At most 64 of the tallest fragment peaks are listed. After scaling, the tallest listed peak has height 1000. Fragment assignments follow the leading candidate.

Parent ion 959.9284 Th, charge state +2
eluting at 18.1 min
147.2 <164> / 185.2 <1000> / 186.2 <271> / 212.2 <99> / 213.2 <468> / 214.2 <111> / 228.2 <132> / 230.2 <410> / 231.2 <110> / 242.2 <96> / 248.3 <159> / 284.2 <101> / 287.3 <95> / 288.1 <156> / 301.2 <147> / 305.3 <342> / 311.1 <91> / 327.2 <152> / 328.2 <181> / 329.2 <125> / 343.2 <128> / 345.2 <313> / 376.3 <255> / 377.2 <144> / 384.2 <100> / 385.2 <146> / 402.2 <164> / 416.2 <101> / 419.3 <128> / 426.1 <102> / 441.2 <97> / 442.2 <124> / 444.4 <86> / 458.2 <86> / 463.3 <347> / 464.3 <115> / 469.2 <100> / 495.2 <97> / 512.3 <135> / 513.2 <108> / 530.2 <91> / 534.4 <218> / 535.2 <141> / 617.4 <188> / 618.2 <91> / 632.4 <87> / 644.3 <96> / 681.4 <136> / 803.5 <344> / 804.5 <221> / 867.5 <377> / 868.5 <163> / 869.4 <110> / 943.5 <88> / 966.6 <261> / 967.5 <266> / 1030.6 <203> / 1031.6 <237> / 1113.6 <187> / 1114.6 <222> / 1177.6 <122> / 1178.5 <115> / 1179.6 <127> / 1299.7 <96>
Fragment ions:
- y1, 147.2
- a2, 185.2
- b2, 213.2
- y2, 248.3
- y3-H2O, 287.3
- y3, 305.3
- b3, 327.2
- y4, 376.3
- b4, 442.2
- y5, 463.3
- y5 iso1, 464.3
- y6, 534.4
- y7, 681.4
- y9, 867.5
- y9 iso1, 868.5
- y10, 1030.6
- y11, 1177.6
Matches:
#1 VINDDGQFYGEM(+15.99)ASAGTK (secure, 99%)
Precursor mass error: +0.4 ppm
Explained intensity: 39%
Species: Apis mellifera
Stretches of unproven order: V1-I2, D5-Q7, G10-E11

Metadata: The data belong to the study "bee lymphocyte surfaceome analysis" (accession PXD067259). The sample comes from Apis mellifera. Experimental condition: material: hemocytes; extract: cell-surface tryptic shaving peptides. Digestion enzyme: trypsin. MS instrument: Orbitrap Exploris 240 | fragmentation: HCD. Fragments were measured at unit resolution, so match them within 0.5 m/z.